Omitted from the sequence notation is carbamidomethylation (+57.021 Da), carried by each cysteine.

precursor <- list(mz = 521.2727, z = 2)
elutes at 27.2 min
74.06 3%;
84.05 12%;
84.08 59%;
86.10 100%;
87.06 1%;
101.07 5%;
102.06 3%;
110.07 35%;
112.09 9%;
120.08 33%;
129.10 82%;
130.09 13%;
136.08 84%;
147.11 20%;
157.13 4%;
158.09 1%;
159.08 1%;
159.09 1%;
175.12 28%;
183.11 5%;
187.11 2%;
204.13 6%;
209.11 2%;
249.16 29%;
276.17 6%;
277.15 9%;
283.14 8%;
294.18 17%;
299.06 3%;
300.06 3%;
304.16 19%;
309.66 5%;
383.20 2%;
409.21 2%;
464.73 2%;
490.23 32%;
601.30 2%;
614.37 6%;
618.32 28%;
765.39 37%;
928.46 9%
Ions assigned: 175.12: y1 +R, 304.16: y2 +E, 490.23: y4 +GE, 618.32: y5 +K, 309.66: y5^2, 765.39: y6 +F, 383.20: y6^2, 928.46: y7 +Y, 464.73: y7^2, 277.15: b2 +IY, 158.09: y1-NH3, 601.30: y5-NH3, 249.16: a2, 276.17: FK internal, 84.05: immonium E-H2O, 84.08: immonium K-NH3, 86.10: immonium L/I, 102.06: immonium E, 112.09: immonium R-NH3, 120.08: immonium F, 136.08: immonium Y
Sequence: IYFKGEER, probability 99%
Chemical formula: C48H72N12O14
Calculated monoisotopic mass: 1040.5291 Da
Share of listed intensity explained: 70%
Bond coverage: 6 of 7
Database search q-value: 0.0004
Neutral mass: 1040.531 Da

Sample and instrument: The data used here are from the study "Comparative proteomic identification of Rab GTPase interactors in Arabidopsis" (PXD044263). The origin of the sample is Arabidopsis thaliana. Sample conditions: strain: Col-0; material: roots; treatment: naphthyl acetic acid; dose: 5 µM; time: 3 days after treatment (17 days growth); medium: 0.3x Murashige and Skoog, 1% sucrose, liquid; extract: anti-GFP co-immunoprecipitation of crosslinked microsomes. Proteins were cut into peptides with trypsin. The data come from Q Exactive.